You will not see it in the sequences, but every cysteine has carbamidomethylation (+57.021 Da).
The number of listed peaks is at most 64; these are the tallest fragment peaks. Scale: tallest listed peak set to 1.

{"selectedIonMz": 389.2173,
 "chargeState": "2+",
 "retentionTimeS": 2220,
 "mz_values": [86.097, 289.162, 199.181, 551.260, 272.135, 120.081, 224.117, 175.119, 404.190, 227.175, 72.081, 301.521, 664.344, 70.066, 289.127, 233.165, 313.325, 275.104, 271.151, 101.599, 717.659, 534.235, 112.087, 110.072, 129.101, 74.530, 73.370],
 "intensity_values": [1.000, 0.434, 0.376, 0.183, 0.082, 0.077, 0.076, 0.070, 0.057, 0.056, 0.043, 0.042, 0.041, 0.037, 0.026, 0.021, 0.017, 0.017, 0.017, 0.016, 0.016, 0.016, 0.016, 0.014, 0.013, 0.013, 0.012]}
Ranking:
* LLFDGGR, 50%
* LIFDGGR, 50%
Measured neutral mass: 776.420 Da
Annotated peaks for the leading candidate: {"Imm-L/I": 86.097, "Imm-R-NH3": 112.087, "Imm-F": 120.081, "y1+": 175.119, "a2+": 199.181, "b2+": 227.175, "y3-H2O+": 271.151, "y3-NH3+": 272.135, "y3+": 289.162, "y4+": 404.190, "y5-NH3+": 534.235, "y5+": 551.260, "y6+": 664.344}

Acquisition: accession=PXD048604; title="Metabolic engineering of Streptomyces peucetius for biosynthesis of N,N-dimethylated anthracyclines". The sample was taken from Streptomyces peucetius subsp. caesius. Enzyme used for proteolysis: trypsin. Acquired on Q Exactive HF with HCD.